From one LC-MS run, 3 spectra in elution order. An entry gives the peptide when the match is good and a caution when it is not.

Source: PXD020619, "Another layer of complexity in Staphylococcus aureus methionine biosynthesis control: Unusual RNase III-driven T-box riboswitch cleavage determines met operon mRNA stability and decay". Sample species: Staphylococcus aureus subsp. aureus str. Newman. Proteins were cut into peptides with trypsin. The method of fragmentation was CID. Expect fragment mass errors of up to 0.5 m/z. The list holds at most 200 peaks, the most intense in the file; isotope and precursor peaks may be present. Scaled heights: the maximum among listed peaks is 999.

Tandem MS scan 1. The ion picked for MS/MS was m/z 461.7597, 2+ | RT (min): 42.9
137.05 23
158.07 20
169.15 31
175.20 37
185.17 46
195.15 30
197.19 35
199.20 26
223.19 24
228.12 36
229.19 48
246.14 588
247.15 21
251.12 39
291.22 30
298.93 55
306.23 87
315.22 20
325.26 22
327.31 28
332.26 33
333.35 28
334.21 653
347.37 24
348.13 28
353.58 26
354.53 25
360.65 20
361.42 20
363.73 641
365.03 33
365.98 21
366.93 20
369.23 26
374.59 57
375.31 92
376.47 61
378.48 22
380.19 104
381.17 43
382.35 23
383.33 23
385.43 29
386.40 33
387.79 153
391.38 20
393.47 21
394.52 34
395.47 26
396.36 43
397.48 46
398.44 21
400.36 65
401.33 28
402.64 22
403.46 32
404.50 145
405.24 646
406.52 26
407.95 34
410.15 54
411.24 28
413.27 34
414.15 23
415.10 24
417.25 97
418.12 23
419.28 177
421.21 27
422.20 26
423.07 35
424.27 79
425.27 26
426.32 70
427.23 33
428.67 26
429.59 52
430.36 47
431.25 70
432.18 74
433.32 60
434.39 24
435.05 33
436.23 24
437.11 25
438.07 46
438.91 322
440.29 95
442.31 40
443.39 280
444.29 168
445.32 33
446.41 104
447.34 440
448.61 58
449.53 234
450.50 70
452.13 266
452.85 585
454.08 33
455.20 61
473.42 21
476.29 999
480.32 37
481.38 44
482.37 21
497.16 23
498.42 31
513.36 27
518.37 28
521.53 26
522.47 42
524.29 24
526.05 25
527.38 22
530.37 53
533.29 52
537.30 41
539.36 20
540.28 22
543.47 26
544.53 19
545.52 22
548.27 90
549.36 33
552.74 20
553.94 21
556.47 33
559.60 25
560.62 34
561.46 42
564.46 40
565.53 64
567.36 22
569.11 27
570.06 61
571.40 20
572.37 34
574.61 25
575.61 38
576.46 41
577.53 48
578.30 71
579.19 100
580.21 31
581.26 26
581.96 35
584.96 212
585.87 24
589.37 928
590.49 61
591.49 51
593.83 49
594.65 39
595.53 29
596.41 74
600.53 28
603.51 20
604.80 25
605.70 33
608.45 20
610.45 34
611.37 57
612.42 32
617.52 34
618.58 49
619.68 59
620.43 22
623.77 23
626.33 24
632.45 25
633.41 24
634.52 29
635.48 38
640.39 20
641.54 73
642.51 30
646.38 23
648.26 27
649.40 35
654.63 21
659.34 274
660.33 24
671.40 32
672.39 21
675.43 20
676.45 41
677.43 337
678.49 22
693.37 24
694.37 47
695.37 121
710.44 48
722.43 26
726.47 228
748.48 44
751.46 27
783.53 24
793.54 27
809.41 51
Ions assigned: no ion series assigned
Possible identities: none found

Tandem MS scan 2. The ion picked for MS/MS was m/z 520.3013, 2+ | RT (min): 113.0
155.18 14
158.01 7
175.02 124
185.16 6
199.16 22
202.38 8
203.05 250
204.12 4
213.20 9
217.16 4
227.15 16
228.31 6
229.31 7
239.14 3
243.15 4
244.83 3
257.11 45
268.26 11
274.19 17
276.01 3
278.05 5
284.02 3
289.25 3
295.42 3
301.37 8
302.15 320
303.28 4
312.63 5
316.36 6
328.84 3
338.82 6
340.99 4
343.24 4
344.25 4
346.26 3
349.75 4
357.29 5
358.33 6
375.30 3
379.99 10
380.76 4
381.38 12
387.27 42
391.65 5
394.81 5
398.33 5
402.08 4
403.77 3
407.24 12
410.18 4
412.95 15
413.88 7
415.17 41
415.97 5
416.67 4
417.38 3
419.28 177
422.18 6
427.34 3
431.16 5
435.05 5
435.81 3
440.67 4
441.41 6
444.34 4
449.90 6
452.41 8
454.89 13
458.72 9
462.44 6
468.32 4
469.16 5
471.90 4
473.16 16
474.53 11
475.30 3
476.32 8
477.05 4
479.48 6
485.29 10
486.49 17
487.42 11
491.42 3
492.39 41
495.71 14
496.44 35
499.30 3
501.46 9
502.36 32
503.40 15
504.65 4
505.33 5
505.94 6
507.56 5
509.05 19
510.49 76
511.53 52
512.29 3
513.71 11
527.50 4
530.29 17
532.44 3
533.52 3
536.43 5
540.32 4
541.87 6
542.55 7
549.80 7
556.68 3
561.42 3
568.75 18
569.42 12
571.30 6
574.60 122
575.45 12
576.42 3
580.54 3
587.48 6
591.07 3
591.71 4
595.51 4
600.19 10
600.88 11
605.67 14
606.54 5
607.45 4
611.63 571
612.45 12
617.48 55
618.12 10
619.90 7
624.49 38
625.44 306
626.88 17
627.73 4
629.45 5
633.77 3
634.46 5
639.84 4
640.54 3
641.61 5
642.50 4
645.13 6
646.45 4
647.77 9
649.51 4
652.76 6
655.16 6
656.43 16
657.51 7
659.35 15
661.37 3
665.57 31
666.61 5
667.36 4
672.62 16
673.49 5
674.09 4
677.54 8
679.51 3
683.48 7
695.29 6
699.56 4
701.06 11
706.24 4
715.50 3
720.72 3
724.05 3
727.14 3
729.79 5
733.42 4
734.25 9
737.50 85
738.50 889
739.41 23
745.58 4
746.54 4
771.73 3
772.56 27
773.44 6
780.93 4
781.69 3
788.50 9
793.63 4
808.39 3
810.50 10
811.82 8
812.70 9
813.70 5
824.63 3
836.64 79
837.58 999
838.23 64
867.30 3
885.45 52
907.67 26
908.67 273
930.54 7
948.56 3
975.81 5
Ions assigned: 510.49 [y4]; 625.44 [y5]; 738.50 [y6]; 837.58 [y7]; 419.28 [y7^2+]; 908.67 [y8]; 203.05 [b2]; 302.15 [b3]; 415.17 [b4]; 772.56 [b7]; 885.45 [b8]; 492.39 [y4-18]; 175.02 [a2]; 387.27 [a4]; 502.36 [a5]; 415.97 [b4 13C]; 739.41 [y6 13C]; 773.44 [b7 13C]
Possible identities:
- MAVIDELLK[Label:13C(6)15N(2)] (0.99)

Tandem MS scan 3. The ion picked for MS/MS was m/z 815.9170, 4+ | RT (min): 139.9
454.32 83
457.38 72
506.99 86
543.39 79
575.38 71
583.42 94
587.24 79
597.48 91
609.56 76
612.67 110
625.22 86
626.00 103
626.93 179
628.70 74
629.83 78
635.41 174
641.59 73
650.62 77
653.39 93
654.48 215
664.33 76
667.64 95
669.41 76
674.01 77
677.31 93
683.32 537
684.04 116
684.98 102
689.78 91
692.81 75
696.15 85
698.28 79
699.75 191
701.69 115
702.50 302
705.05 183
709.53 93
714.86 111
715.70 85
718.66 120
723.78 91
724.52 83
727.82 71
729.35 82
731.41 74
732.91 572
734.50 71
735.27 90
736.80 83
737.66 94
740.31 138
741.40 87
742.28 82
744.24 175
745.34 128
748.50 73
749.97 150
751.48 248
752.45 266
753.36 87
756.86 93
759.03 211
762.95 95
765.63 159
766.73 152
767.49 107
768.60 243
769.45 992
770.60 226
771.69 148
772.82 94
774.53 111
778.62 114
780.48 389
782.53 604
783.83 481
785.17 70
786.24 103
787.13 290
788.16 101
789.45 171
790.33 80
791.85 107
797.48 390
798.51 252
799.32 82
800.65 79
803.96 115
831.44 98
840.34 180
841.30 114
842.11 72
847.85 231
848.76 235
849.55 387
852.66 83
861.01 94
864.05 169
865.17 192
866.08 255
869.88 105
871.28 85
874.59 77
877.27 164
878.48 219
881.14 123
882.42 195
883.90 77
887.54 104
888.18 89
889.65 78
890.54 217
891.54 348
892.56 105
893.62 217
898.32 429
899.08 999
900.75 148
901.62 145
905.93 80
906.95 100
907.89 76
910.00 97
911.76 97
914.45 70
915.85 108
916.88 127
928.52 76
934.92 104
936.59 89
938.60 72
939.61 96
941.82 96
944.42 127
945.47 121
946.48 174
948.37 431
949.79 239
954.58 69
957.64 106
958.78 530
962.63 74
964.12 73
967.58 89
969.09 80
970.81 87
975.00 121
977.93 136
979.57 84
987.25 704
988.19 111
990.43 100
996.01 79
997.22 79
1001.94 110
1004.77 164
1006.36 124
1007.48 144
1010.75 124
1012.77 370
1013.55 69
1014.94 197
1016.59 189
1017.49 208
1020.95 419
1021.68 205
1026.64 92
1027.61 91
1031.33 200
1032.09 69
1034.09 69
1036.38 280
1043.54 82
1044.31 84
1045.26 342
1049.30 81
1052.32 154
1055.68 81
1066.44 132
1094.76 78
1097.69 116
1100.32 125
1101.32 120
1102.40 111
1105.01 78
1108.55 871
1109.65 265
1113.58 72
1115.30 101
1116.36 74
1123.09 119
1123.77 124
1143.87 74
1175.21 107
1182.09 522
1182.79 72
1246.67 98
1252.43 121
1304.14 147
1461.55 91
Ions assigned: 454.32 [y4]; 583.42 [y5]; 654.48 [y6]; 898.32 [y8]; 1045.26 [y9]; 783.83 [y14^2+]; 849.55 [y15^2+]; 899.08 [y16^2+]; 1105.01 [y20^2+]; 1020.95 [y27^3+]; 543.39 [b5]; 1123.77 [b10]; 732.91 [b13^2+]; 782.53 [b14^2+]; 891.54 [b16^2+]; 997.22 [b18^2+]; 1108.55 [b20^2+]; 1182.09 [b21^2+]; 1012.77 [b27^3+]; 683.32 [b12^2+ or y12^2+]; 769.45 [y7 or b7]; 948.37 [y17^2+ or b17^2+]; 1246.67 [y22^2+ or b22^2+]
Possible identities:
- SINIDPEK[Label:13C(6)15N(2)]FAELVVMSNPSK[Label:13C(6)15N(2)]FEDAEDIAK[Label:13C(6)15N(2)] (0.99)